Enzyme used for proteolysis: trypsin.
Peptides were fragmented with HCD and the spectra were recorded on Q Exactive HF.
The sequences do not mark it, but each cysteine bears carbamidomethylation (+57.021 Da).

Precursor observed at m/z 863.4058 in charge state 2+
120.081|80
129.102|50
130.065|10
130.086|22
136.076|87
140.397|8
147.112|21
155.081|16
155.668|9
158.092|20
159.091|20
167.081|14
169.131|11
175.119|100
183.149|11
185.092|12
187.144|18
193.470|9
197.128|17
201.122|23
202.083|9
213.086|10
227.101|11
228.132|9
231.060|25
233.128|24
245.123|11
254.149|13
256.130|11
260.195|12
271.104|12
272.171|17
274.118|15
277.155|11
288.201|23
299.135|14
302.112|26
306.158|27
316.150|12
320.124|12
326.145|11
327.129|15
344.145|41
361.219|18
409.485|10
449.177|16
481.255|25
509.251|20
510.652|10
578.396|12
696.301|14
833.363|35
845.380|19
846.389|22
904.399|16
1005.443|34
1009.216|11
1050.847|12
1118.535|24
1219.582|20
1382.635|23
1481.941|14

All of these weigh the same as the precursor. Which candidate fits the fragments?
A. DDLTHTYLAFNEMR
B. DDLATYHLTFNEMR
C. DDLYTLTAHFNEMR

Result: C, DDLYTLTAHFNEMR.

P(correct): 0.99
Marked peaks: 120.08 (immonium F); 136.08 (immonium Y); 158.09 (y(1)-NH3); 175.12 (y(1)); 231.06 (b(2)); 277.16 (int LY); 306.16 (y(2)); 316.15 (a(3)); 344.15 (b(3)); 696.30 (y(5)); 833.36 (y(6)); 904.40 (y(7)); 1005.44 (y(8)); 1118.54 (y(9)); 1219.58 (y(10)); 1382.64 (y(11))